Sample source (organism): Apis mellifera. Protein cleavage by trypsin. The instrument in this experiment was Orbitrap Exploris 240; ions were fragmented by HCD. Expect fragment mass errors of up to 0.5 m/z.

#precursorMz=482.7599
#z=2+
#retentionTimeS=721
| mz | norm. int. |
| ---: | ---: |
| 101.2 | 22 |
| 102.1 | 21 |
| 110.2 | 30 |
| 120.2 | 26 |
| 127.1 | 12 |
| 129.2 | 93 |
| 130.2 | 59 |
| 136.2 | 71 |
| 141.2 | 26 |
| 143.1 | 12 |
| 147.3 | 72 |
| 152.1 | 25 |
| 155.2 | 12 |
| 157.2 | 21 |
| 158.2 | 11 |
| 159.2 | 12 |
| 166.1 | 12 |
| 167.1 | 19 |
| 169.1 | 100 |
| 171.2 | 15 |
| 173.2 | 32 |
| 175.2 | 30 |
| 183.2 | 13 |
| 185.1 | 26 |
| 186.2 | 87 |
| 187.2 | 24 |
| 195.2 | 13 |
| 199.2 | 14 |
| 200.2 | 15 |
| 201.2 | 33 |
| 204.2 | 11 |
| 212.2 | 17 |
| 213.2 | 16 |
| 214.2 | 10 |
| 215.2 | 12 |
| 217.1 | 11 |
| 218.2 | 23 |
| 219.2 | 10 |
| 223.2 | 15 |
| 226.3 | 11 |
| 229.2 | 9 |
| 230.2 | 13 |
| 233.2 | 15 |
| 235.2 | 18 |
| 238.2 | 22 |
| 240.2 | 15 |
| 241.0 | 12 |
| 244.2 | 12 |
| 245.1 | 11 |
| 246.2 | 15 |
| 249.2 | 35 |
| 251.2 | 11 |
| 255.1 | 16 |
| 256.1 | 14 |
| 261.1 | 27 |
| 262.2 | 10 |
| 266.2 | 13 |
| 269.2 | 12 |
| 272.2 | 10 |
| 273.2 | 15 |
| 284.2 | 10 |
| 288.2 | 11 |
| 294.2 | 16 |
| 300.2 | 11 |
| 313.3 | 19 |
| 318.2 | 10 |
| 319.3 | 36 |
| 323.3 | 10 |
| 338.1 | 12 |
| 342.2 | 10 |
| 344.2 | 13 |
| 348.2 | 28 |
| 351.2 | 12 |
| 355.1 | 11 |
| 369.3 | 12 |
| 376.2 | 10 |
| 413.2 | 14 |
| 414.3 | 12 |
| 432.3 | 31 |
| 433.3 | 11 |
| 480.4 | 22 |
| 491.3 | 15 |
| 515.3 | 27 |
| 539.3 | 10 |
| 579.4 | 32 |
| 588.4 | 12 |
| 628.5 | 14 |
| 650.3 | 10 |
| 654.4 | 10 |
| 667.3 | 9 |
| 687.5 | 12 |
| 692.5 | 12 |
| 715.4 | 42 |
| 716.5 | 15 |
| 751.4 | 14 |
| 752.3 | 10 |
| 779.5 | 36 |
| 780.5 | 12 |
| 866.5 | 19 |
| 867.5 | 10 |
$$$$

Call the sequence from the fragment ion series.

The precursor appears at m/z 482.7599 with charge 2+; its neutral mass is 963.505 Da.

y ladder, read from the C-terminal end, beginning with water plus a proton (19.018):
y1 147.3: +128.3 = K/Q
y2 218.2: +70.9 = A
y3 319.3: +101.1 = T
y4 432.3: +113.0 = L/I
y5 579.4: +147.1 = possibly F, or M(+15.99)
y6 692.5: +113.1 = L/I
y7 779.5: +87.0 = S
Last y ion to whole peptide (MH+): 185.0 = possibly A + N, or G + K/Q (order not shown)

b series from the N-terminal end, starting value H+ (1.007):
b2 186.2: +185.2 = possibly A + N, or G + K/Q (order not shown)
b3 273.2: +87.0 = S

Together the steps give [185.2]SL[147.1]LTA(K/Q), with each open stretch written as its mass. L stands for leucine or isoleucine, which have the same mass.

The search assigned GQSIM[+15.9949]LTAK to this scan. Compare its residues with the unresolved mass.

- GQ: calculated 185.080, observed 185.2
- M[+15.9949]: calculated 147.035, observed 147.1
Peptide mass: 963.506 Da (calculated).

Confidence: 0.99
Ion assignments: 129.2 is y1-H2O+; 147.3 is y1+; 169.1 is b2-NH3+; 186.2 is b2+; 200.2 is y2-H2O+; 201.2 is y2-NH3+; 218.2 is y2+; 255.1 is b3-H2O+; 273.2 is b3+; 319.3 is y3+; 369.3 is b4-NH3+; 432.3 is y4+; 433.3 is y4+ M+1; 515.3 is b5-H2O+; 579.4 is y5+; 692.5 is y6+; 779.5 is y7+; 780.5 is y7+ M+1